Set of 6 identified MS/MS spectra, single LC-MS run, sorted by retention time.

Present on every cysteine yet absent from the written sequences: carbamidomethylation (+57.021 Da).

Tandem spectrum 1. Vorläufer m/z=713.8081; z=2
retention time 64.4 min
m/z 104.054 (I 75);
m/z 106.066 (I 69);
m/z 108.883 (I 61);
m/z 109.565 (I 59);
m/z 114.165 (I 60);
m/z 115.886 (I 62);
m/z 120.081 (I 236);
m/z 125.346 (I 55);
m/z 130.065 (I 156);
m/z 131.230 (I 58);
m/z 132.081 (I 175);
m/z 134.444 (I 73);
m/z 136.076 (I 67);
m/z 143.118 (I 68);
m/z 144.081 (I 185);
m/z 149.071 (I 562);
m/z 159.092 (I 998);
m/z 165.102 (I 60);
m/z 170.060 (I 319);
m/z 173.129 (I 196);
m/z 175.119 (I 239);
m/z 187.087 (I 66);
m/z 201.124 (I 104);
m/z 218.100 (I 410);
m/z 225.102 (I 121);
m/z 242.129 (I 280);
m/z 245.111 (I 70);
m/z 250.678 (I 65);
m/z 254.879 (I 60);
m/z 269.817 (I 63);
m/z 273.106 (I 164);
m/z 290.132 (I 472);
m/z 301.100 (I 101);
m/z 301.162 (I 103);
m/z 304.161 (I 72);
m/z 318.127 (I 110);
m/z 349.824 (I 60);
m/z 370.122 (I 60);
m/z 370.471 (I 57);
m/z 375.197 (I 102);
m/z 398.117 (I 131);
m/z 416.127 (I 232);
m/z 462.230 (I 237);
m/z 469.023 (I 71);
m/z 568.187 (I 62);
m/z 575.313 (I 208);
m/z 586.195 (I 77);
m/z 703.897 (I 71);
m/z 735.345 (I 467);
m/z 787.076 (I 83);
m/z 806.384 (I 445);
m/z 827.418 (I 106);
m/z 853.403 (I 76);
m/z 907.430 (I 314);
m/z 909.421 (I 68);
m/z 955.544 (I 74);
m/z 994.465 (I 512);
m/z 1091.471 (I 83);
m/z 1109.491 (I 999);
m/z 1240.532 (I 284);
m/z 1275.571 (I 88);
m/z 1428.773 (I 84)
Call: WMDSTACLSAER
Estimated confidence: 99%
Modified residues: only the fixed ones
Molecular formula: C58H91N17O21S2
Bond coverage: 11 of 11
Neutral mass: 1425.602 Da
Residues whose order the peaks leave open: none
Fragment ions: 1109.491 -> y10, 159.092 -> immonium W, 994.465 -> y9, 290.132 -> a2, 735.345 -> y6, 806.384 -> y7, 907.430 -> y8, 1240.532 -> y11, 175.119 -> y1, 462.230 -> y4, 575.313 -> y5, 173.129 -> int(LS-28), 318.127 -> b2, 201.124 -> int(LS), 375.197 -> y3, 1091.471 -> y10-18, 104.054 -> immonium M, 304.161 -> y2

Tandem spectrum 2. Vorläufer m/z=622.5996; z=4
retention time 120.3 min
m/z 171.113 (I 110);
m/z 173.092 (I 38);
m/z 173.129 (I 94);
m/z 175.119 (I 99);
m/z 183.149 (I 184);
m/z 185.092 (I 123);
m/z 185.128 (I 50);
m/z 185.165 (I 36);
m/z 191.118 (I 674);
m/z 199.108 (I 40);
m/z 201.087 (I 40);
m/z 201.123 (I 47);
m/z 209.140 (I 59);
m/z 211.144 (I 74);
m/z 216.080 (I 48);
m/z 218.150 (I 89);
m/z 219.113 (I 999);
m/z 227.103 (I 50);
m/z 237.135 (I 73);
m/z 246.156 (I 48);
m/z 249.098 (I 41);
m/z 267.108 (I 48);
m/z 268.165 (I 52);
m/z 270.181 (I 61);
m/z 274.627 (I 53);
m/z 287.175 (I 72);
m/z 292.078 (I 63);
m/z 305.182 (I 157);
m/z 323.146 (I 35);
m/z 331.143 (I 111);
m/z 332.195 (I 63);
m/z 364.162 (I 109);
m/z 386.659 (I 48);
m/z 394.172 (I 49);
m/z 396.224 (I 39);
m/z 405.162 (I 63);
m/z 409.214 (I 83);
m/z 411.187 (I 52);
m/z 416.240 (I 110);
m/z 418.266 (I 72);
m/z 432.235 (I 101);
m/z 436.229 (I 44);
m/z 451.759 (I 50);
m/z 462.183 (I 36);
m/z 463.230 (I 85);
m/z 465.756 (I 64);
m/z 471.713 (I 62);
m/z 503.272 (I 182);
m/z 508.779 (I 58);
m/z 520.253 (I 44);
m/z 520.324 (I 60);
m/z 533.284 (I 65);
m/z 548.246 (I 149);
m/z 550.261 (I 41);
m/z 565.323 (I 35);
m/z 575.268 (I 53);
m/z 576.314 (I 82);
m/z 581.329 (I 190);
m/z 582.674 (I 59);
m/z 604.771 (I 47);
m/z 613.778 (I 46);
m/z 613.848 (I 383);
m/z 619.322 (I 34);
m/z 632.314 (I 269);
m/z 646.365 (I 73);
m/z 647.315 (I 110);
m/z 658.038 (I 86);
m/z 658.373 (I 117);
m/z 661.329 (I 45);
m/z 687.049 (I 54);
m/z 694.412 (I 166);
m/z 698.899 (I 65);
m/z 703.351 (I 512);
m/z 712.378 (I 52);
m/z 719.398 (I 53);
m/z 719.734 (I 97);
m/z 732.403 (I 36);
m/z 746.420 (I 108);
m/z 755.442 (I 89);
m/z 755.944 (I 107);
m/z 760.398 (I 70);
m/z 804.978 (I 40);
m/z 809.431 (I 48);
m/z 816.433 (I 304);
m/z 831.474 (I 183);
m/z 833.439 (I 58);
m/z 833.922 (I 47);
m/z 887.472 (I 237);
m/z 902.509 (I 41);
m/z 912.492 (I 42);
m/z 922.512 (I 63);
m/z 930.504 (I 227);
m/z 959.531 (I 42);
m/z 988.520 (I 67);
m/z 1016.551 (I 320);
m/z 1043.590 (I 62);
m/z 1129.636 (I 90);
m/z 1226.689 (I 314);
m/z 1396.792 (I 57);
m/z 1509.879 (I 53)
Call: FALPSPEHVLGLPIGQHIYLSAK
Estimated confidence: 99%
Modified residues: none
Molecular formula: C118H183N29O30
Bond coverage: 18 of 22
Neutral mass: 2486.369 Da
Residues whose order the peaks leave open: F1-A2, P6-E7, G11-L12, A22-K23
Fragment ions: 219.113 -> b2, 191.118 -> a2, 613.848 -> y11(2+), 1016.551 -> y9, 1226.689 -> y11, 581.329 -> y5, 183.149 -> int(LP-28), 831.474 -> y7, 694.412 -> y6, 305.182 -> y3, 548.246 -> int(PSPEH), 185.092 -> int(PS), 658.373 -> y18(3+) isotope, 647.315 -> int(PSPEHV), 416.240 -> y7(2+), 364.162 -> int(PEH), 755.944 -> y14(2+) isotope, 719.734 -> y20(3+) isotope, 1129.636 -> y10, 218.150 -> y2, 755.442 -> y14(2+), 658.038 -> y18(3+), 463.230 -> int(PEHV), 576.314 -> int(PEHVL), 211.144 -> int(LP), 646.365 -> int(PIGQHI), 237.135 -> int(HV), 418.266 -> y4, 287.175 -> y3-18, 698.899 -> y13(2+), 533.284 -> int(PIGQH), 332.195 -> b3, 270.181 -> int(VLG), 582.674 -> y16(3+), 209.140 -> int(HV-28), 508.779 -> y9(2+), 1396.792 -> y13, 687.049 -> y19(3+), 1509.879 -> y14, 719.398 -> y20(3+), 268.165 -> int(GLP), 411.187 -> int(PSPE), 227.103 -> int(PE), 185.128 -> int(AL), 267.108 -> int(EH), 201.123 -> y2-17, 436.229 -> int(IGQH), 959.531 -> y8, 249.098 -> int(EH-18), 199.108 -> int(PE-28), 804.978 -> y15(2+), 396.224 -> int(PIGQ), 323.146 -> int(GQH), 565.323 -> y10(2+)
Likely co-fragmented peptide: AVCMLSNTTAIAEAWAR (3+, m/z 622.31): 171.113 -> b2, 175.119 -> y1, 246.156 -> y2, 331.143 -> b3, 432.235 -> y3, 462.183 -> b4, 503.272 -> y4, 575.268 -> b5, 632.314 -> y5, 703.351 -> y6, 816.433 -> y7, 887.472 -> y8, 988.520 -> y9

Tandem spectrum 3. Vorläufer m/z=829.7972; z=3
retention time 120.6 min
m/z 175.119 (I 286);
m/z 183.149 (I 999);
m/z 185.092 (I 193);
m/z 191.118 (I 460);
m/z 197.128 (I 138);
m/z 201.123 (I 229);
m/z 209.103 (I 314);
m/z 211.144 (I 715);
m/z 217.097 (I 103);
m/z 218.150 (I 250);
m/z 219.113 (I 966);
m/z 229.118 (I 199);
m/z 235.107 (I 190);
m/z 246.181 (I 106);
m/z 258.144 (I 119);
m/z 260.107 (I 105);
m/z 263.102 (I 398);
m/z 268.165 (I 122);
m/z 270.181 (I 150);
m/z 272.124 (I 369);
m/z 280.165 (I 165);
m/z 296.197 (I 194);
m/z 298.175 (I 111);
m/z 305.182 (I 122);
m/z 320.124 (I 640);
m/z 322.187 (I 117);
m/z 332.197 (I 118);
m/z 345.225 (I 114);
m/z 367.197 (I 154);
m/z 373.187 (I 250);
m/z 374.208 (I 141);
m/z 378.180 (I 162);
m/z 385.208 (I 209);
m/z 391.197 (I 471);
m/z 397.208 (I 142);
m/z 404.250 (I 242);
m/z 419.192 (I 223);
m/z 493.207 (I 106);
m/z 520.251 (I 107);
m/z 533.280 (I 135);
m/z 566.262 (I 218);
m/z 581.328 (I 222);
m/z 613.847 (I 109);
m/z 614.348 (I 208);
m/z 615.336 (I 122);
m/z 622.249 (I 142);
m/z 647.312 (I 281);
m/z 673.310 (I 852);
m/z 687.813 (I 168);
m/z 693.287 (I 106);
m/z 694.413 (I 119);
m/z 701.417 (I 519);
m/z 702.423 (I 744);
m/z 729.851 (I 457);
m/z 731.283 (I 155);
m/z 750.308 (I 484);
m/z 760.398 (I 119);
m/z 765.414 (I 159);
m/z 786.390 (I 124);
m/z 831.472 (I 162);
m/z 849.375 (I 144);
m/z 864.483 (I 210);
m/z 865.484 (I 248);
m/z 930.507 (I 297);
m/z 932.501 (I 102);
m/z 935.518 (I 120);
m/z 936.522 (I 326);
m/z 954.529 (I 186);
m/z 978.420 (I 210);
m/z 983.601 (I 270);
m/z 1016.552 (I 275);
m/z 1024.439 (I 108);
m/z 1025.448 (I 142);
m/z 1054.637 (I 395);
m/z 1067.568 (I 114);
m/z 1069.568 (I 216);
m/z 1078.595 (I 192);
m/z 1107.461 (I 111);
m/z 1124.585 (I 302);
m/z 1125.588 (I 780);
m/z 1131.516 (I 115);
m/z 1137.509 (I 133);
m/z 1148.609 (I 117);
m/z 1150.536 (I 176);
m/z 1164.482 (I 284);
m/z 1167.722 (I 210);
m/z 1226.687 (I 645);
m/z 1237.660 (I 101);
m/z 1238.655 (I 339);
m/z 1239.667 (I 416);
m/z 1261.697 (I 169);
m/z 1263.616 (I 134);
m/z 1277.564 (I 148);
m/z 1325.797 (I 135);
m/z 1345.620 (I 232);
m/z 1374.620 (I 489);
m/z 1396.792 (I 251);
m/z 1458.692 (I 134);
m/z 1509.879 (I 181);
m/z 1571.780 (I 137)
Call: FALPSPEHVLGLPIGQHIYLSAK
Estimated confidence: 99%
Modified residues: none
Molecular formula: C118H183N29O30
Bond coverage: 12 of 22
Neutral mass: 2486.370 Da
Residues whose order the peaks leave open: F1-A2, P4-V9, P13-I14, G15-Q16, Y19-L20, A22-K23
Fragment ions: 219.113 -> b2, 1226.687 -> y11, 191.118 -> a2, 1016.552 -> y9, 1396.792 -> y13, 218.150 -> y2, 201.123 -> y2-17, 581.328 -> y5, 1078.595 -> y20(2+), 1509.879 -> y14, 1261.697 -> b12, 831.472 -> y7, 305.182 -> y3, 694.413 -> y6, 332.197 -> b3, 1148.609 -> b11, 613.847 -> y11(2+)

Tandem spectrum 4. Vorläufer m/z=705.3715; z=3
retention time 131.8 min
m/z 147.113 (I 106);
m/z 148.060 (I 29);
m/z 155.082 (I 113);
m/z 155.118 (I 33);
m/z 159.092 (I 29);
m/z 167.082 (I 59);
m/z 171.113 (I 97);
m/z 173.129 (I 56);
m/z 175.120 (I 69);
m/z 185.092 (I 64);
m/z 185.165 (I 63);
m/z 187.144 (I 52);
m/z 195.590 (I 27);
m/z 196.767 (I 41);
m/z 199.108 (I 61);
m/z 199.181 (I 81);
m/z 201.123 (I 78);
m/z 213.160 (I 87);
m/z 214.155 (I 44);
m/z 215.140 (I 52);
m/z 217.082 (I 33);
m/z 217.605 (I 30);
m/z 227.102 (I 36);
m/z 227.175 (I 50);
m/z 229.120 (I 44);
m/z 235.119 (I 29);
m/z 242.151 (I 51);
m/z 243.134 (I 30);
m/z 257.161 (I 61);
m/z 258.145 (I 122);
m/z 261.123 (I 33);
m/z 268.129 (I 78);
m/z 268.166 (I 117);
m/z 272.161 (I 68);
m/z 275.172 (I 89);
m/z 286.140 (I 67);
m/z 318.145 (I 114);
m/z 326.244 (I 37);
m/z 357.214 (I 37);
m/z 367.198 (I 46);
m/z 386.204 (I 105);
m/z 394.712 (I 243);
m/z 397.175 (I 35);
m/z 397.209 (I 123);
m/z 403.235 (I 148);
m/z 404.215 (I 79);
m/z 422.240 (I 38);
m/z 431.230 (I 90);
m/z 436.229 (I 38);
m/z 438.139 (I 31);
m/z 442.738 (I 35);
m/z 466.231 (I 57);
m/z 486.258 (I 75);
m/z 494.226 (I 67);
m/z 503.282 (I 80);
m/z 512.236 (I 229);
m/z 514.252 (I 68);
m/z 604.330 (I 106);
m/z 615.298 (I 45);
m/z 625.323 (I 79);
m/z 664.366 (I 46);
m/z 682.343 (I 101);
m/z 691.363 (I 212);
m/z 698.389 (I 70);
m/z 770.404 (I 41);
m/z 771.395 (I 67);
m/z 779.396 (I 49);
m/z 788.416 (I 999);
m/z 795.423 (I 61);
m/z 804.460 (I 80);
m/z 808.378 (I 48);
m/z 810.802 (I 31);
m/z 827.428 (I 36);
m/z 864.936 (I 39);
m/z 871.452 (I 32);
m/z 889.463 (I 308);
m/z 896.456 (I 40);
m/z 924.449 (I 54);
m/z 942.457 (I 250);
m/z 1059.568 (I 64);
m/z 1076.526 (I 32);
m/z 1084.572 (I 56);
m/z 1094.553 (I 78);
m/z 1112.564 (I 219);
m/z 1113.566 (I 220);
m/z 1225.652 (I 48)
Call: YPGLPGLEDLGITPSTVEQK
Estimated confidence: 99%
Modified residues: none
Molecular formula: C95H152N22O32
Bond coverage: 16 of 19
Neutral mass: 2113.093 Da
Residues whose order the peaks leave open: Y1-P2, P5-L7
Fragment ions: 788.416 -> y7, 889.463 -> y8, 942.457 -> b9, 394.712 -> y7(2+), 512.236 -> int(PGLED), 1113.566 -> b11 isotope, 1112.564 -> b11, 691.363 -> y6, 403.235 -> a4, 397.209 -> int(PGLE), 258.145 -> y2-17, 268.166 -> int(PGL), 318.145 -> b3, 155.082 -> int(PG), 147.113 -> y1, 604.330 -> y5, 386.204 -> y3-18, 171.113 -> int(GL), 431.230 -> b4, 275.172 -> y2, 503.282 -> y4, 404.215 -> y3, 625.323 -> int(PGLEDL), 201.123 -> int(TV), 1094.553 -> b11-18, 486.258 -> y4-17, 698.389 -> b7, 514.252 -> int(PSTVE), 272.161 -> int(GIT), 771.395 -> y7-17, 286.140 -> int(DLG), 1059.568 -> y10, 185.092 -> int(PS), 199.108 -> int(TP), 257.161 -> y2-18, 167.082 -> int(PS-18), 173.129 -> int(TV-28), 1084.572 -> a11, 924.449 -> b9-18, 187.144 -> int(IT-28), 215.140 -> int(IT), 1225.652 -> b12, 229.120 -> int(DL), 770.404 -> y7-18, 436.229 -> y8-18(2+), 422.240 -> int(PGLPG), 827.428 -> b8, 261.123 -> b2, 871.452 -> y8-18, 243.134 -> int(LE)

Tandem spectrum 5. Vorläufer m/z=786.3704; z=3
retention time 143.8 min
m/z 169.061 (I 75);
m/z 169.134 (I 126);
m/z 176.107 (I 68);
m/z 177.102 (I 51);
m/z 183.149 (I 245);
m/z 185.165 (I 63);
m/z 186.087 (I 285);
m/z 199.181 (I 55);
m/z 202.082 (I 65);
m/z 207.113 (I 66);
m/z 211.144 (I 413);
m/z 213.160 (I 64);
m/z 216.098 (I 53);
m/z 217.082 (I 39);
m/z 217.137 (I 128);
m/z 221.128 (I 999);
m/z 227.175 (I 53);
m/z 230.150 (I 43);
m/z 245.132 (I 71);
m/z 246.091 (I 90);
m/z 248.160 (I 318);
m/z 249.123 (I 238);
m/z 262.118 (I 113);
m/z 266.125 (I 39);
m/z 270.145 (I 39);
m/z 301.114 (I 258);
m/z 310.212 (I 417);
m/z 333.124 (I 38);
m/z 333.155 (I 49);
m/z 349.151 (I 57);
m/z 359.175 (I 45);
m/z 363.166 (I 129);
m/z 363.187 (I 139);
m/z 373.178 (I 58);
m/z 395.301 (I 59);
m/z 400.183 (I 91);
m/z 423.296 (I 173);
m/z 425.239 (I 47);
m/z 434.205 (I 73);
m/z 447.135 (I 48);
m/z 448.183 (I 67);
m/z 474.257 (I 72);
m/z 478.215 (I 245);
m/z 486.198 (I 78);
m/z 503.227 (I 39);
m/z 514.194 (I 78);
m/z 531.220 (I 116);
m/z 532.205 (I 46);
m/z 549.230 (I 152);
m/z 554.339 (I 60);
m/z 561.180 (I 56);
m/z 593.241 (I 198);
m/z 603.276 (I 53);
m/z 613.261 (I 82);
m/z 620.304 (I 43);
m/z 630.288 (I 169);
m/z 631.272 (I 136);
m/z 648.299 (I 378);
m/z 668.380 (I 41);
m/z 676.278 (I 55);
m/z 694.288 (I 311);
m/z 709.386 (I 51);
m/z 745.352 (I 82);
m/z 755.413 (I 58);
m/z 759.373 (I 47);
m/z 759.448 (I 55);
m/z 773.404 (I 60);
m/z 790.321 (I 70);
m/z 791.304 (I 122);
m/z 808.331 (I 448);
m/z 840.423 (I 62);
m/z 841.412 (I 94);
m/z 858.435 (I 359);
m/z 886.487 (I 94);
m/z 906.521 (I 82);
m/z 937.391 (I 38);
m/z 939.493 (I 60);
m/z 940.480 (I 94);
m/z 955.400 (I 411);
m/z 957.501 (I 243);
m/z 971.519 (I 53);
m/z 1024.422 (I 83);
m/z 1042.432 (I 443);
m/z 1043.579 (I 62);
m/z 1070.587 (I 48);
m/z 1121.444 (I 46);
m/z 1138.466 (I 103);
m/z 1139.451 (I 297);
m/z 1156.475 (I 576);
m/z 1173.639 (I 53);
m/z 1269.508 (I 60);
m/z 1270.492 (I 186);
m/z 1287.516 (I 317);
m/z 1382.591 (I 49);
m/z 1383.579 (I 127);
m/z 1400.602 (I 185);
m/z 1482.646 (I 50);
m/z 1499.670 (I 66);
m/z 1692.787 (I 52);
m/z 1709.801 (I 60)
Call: TFNADVPLVLMNSFNTDDDTK
Estimated confidence: 99%
Modified residues: none
Molecular formula: C102H157N25O37S
Bond coverage: 18 of 20
Neutral mass: 2356.089 Da
Residues whose order the peaks leave open: T1-F2, T20-K21
Fragment ions: 221.128 -> a2, 1156.475 -> y10, 808.331 -> y7, 1042.432 -> y9, 310.212 -> int(VPL), 211.144 -> int(PL), 955.400 -> y8, 648.299 -> b6, 858.435 -> b8, 248.160 -> y2, 1287.516 -> y11, 694.288 -> y6, 1139.451 -> y10-17, 186.087 -> int(NA), 301.114 -> int(NAD), 183.149 -> int(PL-28), 478.215 -> y4, 957.501 -> b9, 249.123 -> b2, 593.241 -> y5, 1270.492 -> y11-17, 1400.602 -> y12, 423.296 -> int(PLVL), 630.288 -> b6-18, 549.230 -> b5, 363.187 -> y3, 631.272 -> b6-17, 363.166 -> b3, 217.137 -> int(LM-28), 1383.579 -> y12-17, 791.304 -> y7-17, 531.220 -> b5-18, 262.118 -> int(FN), 1138.466 -> y10-18, 841.412 -> b8-17, 940.480 -> b9-17, 400.183 -> int(NADV), 246.091 -> int(MN), 1024.422 -> y9-18, 745.352 -> b7, 434.205 -> b4, 245.132 -> int(LM), 790.321 -> y7-18, 448.183 -> int(FNAD), 1499.670 -> y13, 202.082 -> int(NS), 213.160 -> int(LV), 185.165 -> int(LV-28), 840.423 -> b8-18, 554.339 -> int(PLVLM), 1269.508 -> y11-18, 939.493 -> b9-18, 1709.801 -> y15, 349.151 -> int(NSF), 676.278 -> y6-18, 216.098 -> int(NT), 1692.787 -> y15-17, 1482.646 -> y13-17, 333.155 -> int(FNA), 1382.591 -> y12-18, 1070.587 -> b10, 447.135 -> int(TDDD), 425.239 -> int(DVPL), 532.205 -> b5-17, 359.175 -> int(LMN), 230.150 -> y2-18, 620.304 -> a6, 668.380 -> int(PLVLMN), 217.082 -> int(TD), 937.391 -> y8-18, 333.124 -> int(MNS)

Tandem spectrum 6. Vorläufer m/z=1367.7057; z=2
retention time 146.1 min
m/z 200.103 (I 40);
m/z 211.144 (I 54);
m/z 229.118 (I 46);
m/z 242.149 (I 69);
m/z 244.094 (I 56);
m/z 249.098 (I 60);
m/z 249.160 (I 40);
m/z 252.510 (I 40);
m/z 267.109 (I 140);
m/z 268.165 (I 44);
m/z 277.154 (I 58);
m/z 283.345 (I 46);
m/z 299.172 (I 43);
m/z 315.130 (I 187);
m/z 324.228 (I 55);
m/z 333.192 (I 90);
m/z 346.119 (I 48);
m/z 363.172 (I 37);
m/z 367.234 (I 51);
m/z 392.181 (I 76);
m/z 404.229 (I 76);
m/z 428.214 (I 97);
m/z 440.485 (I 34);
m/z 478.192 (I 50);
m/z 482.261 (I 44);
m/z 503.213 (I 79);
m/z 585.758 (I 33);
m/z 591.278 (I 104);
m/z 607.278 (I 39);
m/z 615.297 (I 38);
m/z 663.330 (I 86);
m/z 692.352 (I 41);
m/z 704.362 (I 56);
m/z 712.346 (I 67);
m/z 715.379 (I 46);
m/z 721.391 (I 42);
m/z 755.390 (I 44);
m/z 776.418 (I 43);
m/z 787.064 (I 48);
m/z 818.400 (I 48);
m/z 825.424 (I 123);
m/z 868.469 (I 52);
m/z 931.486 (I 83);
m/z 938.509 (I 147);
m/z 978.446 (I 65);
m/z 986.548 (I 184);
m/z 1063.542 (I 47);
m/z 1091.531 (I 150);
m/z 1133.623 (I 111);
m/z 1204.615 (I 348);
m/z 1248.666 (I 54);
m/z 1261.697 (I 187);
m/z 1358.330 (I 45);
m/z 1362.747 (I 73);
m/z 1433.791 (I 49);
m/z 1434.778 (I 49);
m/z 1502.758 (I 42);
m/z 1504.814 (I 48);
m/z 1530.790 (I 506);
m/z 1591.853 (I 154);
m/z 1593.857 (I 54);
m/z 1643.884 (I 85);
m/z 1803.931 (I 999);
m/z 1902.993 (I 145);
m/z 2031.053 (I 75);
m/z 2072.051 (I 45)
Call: HEPIGVCGQIIPWNFPLLMQAWK
Estimated confidence: 90%
Modified residues: only the fixed ones
Molecular formula: C129H192N32O30S2
Bond coverage: 10 of 22
Neutral mass: 2733.397 Da
Residues whose order the peaks leave open: H1-E2, P3-Q9, P12-N14, P16-L17, M19-Q20, W22-K23
Fragment ions: 1530.790 -> y12, 1204.615 -> b11, 986.548 -> y8, 1091.531 -> b10, 267.109 -> b2, 1133.623 -> y9, 333.192 -> y2, 663.330 -> y5, 1643.884 -> y13, 404.229 -> y3, 978.446 -> b9, 249.098 -> b2-18, 324.228 -> int(IIP), 367.234 -> int(PIGV), 346.119 -> int(CGQ), 1063.542 -> a10, 268.165 -> int(PIG), 755.390 -> int(PWNFPL), 776.418 -> y6, 299.172 -> int(GQI)

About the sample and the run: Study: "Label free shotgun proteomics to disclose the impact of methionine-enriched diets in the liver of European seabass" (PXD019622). Material from Dicentrarchus labrax was analysed. Sample conditions: material: liver; time: 85 days of feeding. Peptides were produced with trypsin as the protease. MS instrument: Q Exactive.